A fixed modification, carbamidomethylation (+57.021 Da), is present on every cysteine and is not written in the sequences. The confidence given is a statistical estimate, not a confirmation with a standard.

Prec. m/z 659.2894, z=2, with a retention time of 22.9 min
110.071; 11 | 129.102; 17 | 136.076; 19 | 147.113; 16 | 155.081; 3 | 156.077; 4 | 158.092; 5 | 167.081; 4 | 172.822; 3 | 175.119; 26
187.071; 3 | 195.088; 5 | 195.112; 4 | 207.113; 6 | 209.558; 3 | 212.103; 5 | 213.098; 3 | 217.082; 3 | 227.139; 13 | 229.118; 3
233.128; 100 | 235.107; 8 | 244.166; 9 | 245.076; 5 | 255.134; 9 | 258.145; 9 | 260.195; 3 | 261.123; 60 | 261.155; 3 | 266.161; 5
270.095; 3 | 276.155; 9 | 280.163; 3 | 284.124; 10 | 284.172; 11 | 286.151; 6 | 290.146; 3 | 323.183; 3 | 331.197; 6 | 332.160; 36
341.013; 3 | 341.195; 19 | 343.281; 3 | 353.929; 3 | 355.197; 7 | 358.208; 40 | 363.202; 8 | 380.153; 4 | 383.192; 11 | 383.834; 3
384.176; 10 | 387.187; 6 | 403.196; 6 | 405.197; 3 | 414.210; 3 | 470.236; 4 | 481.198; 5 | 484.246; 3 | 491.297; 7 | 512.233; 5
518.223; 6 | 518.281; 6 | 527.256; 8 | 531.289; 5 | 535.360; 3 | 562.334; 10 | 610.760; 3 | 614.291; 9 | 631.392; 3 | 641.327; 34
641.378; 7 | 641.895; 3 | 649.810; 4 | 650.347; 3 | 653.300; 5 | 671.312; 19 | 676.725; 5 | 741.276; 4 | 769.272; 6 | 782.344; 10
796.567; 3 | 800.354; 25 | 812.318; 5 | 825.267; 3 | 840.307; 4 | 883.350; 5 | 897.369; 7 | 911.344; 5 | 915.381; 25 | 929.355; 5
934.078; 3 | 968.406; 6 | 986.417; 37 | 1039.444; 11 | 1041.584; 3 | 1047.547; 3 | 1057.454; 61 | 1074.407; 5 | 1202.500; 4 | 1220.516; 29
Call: PYAADEGSGEGHK (99%)
Modified residues: none | Formula: C55H80N16O22 | Bonds covered: 12 of 12 | Protein: Ubiquitin carboxyl-terminal hydrolase 47 (USP47, Q96K76) | Protein positions: 1038-1050 | Organism: Homo sapiens | Observed mass: 1316.564 Da
Matched peaks:
147.113	y1
284.172	y2
341.195	y3
470.236	y4
527.256	y5
614.291	y6
671.312	y7
800.354	y8
915.381	y9
986.417	y10
1057.454	y11
1220.516	y12
610.760	y12(2+)
261.123	b2
332.160	b3
403.196	b4
518.223	b5
129.102	y1-H2O
266.161	y2-H2O
323.183	y3-H2O
653.300	y7-H2O
782.344	y8-H2O
897.369	y9-H2O
968.406	y10-H2O
1039.444	y11-H2O
1202.500	y12-H2O
233.128	a2
187.071	AD internal
195.088	GH internal
207.113	YA-CO internal
217.082	DE-CO internal
235.107	YA internal
245.076	DE internal
110.071	immonium H
136.076	immonium Y

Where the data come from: Sampled organism(s): Homo sapiens. The experiment used HCD for fragmentation.